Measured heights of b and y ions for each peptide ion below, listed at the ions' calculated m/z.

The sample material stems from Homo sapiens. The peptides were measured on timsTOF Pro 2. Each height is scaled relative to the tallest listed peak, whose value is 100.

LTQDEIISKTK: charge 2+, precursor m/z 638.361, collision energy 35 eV
(343.1976 : 49) = b(3)
(376.2554 : 56) = y(3)
(458.2245 : 79) = b(4)
(463.2875 : 78) = y(4)
(576.3715 : 59) = y(5)
(587.2672 : 60) = b(5)
(689.4556 : 13) = y(6)
(700.3512 : 79) = b(6)
(813.4352 : 68) = b(7)
(818.4982 : 55) = y(7)
(933.5251 : 57) = y(8)
(1061.5837 : 100) = y(9)
(1129.6100 : 40) = b(10)
(1162.6313 : 27) = y(10)

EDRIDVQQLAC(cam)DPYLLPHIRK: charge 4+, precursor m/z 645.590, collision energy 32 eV
(303.2139 : 40) = y(2)
(325.7085 : 38) = y(5)(2+)
(416.2980 : 33) = y(3)
(428.7116 : 53) = b(7)(2+)
(492.7409 : 41) = b(8)(2+)
(514.2620 : 30) = b(4)
(520.3242 : 42) = y(8)(2+)
(549.2829 : 61) = b(9)(2+)
(553.3569 : 28) = y(4)
(568.8506 : 59) = y(9)(2+)
(626.3641 : 31) = y(10)(2+)
(629.2889 : 71) = b(5)
(650.4097 : 60) = y(5)
(664.8168 : 29) = b(11)(2+)
(706.3794 : 43) = y(11)(2+)
(728.3574 : 73) = b(6)
(741.8979 : 100) = y(12)(2+)
(763.4937 : 68) = y(6)
(798.4399 : 30) = y(13)(2+)
(856.4159 : 41) = b(7)
(862.4692 : 23) = y(14)(2+)
(876.5778 : 24) = y(7)
(926.4985 : 31) = y(15)(2+)
(984.4745 : 27) = b(8)
(1039.6411 : 33) = y(8)
(1097.5586 : 43) = b(9)
(1136.6938 : 46) = y(9)
(1168.5957 : 4) = b(10)
(1251.7208 : 26) = y(10)

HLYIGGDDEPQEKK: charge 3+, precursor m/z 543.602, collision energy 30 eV
(275.2078 : 30) = y(2)
(404.2504 : 41) = y(3)
(414.2136 : 22) = b(3)
(527.2977 : 61) = b(4)
(551.7542 : 37) = y(10)(2+)
(584.3191 : 54) = b(5)
(608.2962 : 61) = y(11)(2+)
(629.3617 : 69) = y(5)
(756.3675 : 22) = b(7)
(871.3945 : 100) = b(8)
(873.4312 : 5) = y(7)
(988.4582 : 42) = y(8)
(1000.4371 : 14) = b(9)
(1045.4796 : 23) = y(9)
(1102.5011 : 19) = y(10)

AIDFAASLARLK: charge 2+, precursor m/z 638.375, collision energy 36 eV
(300.1554 : 44) = b(3)
(416.2980 : 11) = y(3)
(447.2238 : 21) = b(4)
(487.3351 : 29) = y(4)
(518.2609 : 20) = b(5)
(589.2980 : 19) = b(6)
(600.4191 : 27) = y(5)
(676.3301 : 15) = b(7)
(687.4512 : 31) = y(6)
(758.4883 : 100) = y(7)
(789.4141 : 21) = b(8)
(829.5254 : 56) = y(8)
(976.5938 : 28) = y(9)
(1016.5524 : 18) = b(10)
(1091.6207 : 23) = y(10)
(1129.6365 : 6) = b(11)

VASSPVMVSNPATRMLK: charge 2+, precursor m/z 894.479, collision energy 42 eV
(442.2296 : 46) = b(5)
(541.2980 : 52) = b(6)
(648.3862 : 100) = y(5)
(672.3385 : 61) = b(7)
(719.4233 : 52) = y(6)
(816.4760 : 55) = y(7)
(930.5189 : 60) = y(8)
(1017.5510 : 64) = y(9)
(1116.6194 : 32) = y(10)
(1247.6599 : 53) = y(11)
(1641.8451 : 49) = b(16)

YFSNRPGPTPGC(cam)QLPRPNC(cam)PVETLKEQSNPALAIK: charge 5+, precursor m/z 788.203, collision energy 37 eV
(260.1969 : 45) = y(2)
(311.1390 : 17) = b(2)
(331.2340 : 47) = y(3)
(363.7291 : 47) = y(7)(2+)
(383.1876 : 10) = b(6)(2+)
(460.2247 : 47) = b(8)(2+)
(510.7485 : 51) = b(9)(2+)
(612.4079 : 37) = y(6)
(667.8010 : 5) = b(12)(2+)
(706.9090 : 100) = y(13)(2+)
(726.4509 : 36) = y(7)
(771.4303 : 17) = y(14)(2+)
(788.3723 : 74) = b(14)(2+)
(822.3893 : 32) = b(7)
(869.4909 : 59) = y(16)(2+)
(941.5414 : 57) = y(9)
(1006.5277 : 20) = y(18)(2+)
(1020.4897 : 33) = b(9)
(1020.4971 : 36) = b(18)(2+)
(1055.0541 : 51) = y(19)(2+)
(1070.5841 : 38) = y(10)
(1100.5123 : 54) = b(19)(2+)
(1198.6790 : 12) = y(11)

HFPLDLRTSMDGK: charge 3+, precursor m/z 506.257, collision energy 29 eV
(285.1346 : 81) = b(2)
(319.1612 : 25) = y(3)
(450.2017 : 30) = y(4)
(454.2369 : 45) = y(8)(2+)
(537.2337 : 31) = y(5)
(599.8055 : 24) = b(10)(2+)
(610.2984 : 12) = b(5)
(616.8188 : 100) = y(11)(2+)
(657.3190 : 43) = b(11)(2+)
(690.3530 : 52) = y(12)(2+)
(723.3824 : 41) = b(6)
(794.3825 : 19) = y(7)
(907.4666 : 25) = y(8)
(1022.4935 : 14) = y(9)
(1135.5776 : 16) = y(10)

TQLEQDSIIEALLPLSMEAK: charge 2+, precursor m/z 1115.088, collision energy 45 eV
(343.1976 : 100) = b(3)
(472.2402 : 65) = b(4)
(715.3257 : 51) = b(6)
(775.4019 : 76) = y(7)
(915.4418 : 65) = b(8)
(1072.6071 : 73) = y(10)
(1157.5685 : 35) = b(10)
(1201.6497 : 33) = y(11)
(1314.7338 : 23) = y(12)
(1341.6897 : 39) = b(12)
(1454.7737 : 61) = b(13)

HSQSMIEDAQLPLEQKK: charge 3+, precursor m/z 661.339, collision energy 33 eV
(353.1568 : 29) = b(3)
(371.7265 : 93) = y(6)(2+)
(403.2664 : 46) = y(3)
(407.1816 : 21) = b(7)(2+)
(440.1888 : 43) = b(4)
(464.6951 : 31) = b(8)(2+)
(500.2137 : 60) = b(9)(2+)
(532.3090 : 68) = y(4)
(571.2293 : 24) = b(5)
(620.7850 : 46) = b(11)(2+)
(645.3930 : 46) = y(5)
(684.3134 : 65) = b(6)
(742.4457 : 67) = y(6)
(771.9135 : 96) = y(13)(2+)
(813.3560 : 29) = b(7)
(855.5298 : 57) = y(7)
(879.4587 : 71) = y(15)(2+)
(918.4515 : 100) = b(16)(2+)
(922.9747 : 92) = y(16)(2+)
(928.3829 : 87) = b(8)
(983.5884 : 47) = y(8)
(999.4200 : 32) = b(9)
(1127.4786 : 36) = b(10)
(1240.5626 : 15) = b(11)

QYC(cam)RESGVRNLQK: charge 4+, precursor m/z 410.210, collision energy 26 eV
(329.7034 : 94) = y(5)(2+)
(407.7483 : 29) = y(7)(2+)
(451.2643 : 100) = y(8)(2+)
(452.1598 : 67) = b(3)
(502.2984 : 76) = y(4)
(658.3995 : 80) = y(5)
(682.3304 : 99) = b(11)(2+)
(901.5214 : 40) = y(8)
(980.4254 : 44) = b(8)

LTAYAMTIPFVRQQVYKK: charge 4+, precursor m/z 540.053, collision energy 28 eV
(449.2395 : 31) = b(4)
(520.2766 : 43) = b(5)
(537.3395 : 26) = y(4)
(646.8773 : 100) = y(10)(2+)
(651.3171 : 30) = b(6)
(752.3647 : 25) = b(7)
(753.9432 : 46) = y(12)(2+)
(793.4567 : 29) = y(6)
(819.4634 : 52) = y(13)(2+)
(854.9820 : 33) = y(14)(2+)
(860.4662 : 25) = b(15)(2+)
(949.5578 : 31) = y(7)
(1292.7473 : 26) = y(10)

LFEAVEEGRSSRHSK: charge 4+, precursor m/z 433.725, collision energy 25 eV
(457.7494 : 100) = y(8)(2+)
(522.2707 : 73) = y(9)(2+)
(586.7920 : 81) = y(10)(2+)
(636.3262 : 87) = y(11)(2+)
(671.8447 : 81) = y(12)(2+)
(701.3689 : 69) = y(6)
(736.3660 : 42) = y(13)(2+)